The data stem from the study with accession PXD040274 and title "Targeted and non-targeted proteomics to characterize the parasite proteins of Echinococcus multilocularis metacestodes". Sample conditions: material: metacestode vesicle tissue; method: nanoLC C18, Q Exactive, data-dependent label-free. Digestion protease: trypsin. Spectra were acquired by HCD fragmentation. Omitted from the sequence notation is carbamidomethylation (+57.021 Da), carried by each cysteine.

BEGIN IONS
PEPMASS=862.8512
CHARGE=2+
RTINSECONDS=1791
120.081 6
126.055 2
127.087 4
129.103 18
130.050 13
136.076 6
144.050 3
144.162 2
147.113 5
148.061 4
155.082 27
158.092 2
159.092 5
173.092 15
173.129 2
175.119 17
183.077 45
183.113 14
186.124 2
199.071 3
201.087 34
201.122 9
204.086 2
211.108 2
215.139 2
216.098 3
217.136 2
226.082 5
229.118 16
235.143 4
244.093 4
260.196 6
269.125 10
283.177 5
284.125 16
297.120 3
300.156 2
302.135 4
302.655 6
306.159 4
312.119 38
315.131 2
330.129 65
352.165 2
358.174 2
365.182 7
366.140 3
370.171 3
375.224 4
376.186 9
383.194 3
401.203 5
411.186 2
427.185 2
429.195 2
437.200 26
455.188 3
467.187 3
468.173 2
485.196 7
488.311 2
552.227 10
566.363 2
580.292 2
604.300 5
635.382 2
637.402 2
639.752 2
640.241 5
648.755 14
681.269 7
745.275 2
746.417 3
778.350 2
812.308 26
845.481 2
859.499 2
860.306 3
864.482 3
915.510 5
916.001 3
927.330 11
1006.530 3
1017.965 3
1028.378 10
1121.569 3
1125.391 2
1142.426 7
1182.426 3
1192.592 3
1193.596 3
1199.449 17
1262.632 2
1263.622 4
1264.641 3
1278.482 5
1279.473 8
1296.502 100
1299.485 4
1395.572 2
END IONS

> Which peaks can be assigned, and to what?
175.119 [y1], 306.159 [y2], 437.200 [y3], 552.227 [y4], 681.269 [y5], 812.308 [y6], 927.330 [y7], 1028.378 [y8], 1142.426 [y9], 1199.449 [y10], 1296.502 [y11], 648.755 [y11^2], 1395.572 [y12], 201.087 [b2], 330.129 [b3], 429.195 [b4], 158.092 [y1-17], 1125.391 [y9-17], 1182.426 [y10-17], 1278.482 [y11-18], 1279.473 [y11-17], 639.752 [y11-18^2], 640.241 [y11-17^2], 183.077 [b2-18], 312.119 [b3-18], 411.186 [b4-18], 173.092 [a2], 302.135 [a3], 401.203 [a4], 127.087 [internal PG-28], 155.082 [internal PG], 201.122 [internal EV-28], 211.108 [internal EV-18], 216.098 [internal NT], 229.118 [internal EV], 269.125 [internal PGN], 300.156 [internal AEV], 370.171 [internal PGNT], 383.194 [internal EVPG], 485.196 [internal PGNTD]

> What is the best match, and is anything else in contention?
EAEVPGNTDMEDMMR
Chance of being right: 99%
Competing matches: none found

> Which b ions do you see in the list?
b2, b3 and b4.

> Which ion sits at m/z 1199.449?
Peak at m/z 1199.449, assigned y10: the last 10 residues (GNTDMEDMMR), charge 1+.